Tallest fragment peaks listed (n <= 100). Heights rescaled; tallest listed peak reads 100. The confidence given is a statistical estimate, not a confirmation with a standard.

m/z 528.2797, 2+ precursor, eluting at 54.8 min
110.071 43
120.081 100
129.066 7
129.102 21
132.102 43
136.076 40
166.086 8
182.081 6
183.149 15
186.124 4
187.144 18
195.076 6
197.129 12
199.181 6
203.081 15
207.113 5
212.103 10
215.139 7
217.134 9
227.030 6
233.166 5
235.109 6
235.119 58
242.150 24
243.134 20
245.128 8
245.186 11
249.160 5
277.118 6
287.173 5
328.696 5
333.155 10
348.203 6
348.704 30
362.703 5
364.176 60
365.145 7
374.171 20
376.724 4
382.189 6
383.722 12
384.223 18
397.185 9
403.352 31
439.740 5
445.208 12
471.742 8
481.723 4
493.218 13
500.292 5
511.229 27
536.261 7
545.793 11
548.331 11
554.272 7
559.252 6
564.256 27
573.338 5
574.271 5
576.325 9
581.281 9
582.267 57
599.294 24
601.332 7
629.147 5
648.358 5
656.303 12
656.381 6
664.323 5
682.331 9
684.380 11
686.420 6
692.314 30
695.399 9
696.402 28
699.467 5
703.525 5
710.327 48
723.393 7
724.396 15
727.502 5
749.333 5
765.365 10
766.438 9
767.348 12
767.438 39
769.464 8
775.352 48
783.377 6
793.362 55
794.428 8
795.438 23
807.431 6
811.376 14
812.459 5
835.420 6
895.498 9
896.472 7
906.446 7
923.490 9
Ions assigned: y1 +I = 132.102 | y2 +L = 245.186 | b2 +HP = 235.119 | b3 +F = 382.189 | b4 +E = 511.229 | b5 +A = 582.267 | b6 +Q = 710.327 | b7 +T = 811.376 | b3-H2O = 364.176 | b4-H2O = 493.218 | b5-H2O = 564.256 | b6-H2O = 692.314 | b7-H2O = 793.362 | b7-H2O^2 = 397.185 | b8-H2O = 906.446 | a5 = 554.272 | a6 = 682.331 | a7 = 783.377 | int TL-CO = 187.144 | int TL-H2O = 197.129 | int TL = 215.139 | int PF-CO = 217.134 | int PF = 245.128 | int FE = 277.118 | int PFE = 374.171 | int PFEA = 445.208 | Imm-H = 110.071 | Imm-F = 120.081
ID: HPFEAQTLI 0.99
Monoisotopic mass: 1054.5447 Da | Precursor error: +0.1 ppm | Explained intensity: 48% | Bonds covered: 7 of 8 | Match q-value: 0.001 | From protein: Periodic tryptophan protein 1 homolog (PWP1, Q13610) | Residues: 308-316 | Precursor neutral mass: 1054.545 Da

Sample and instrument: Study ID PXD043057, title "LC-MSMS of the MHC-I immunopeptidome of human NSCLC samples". Organism: Homo sapiens. Conditions of this sample: material: lung tumor tissue; clinical group: non-small cell lung carcinoma; extract: MHC class I immunoprecipitation (W6/32), eluted peptides. Enzyme field: none; sample not digested. The instrument in this experiment was orbitrap.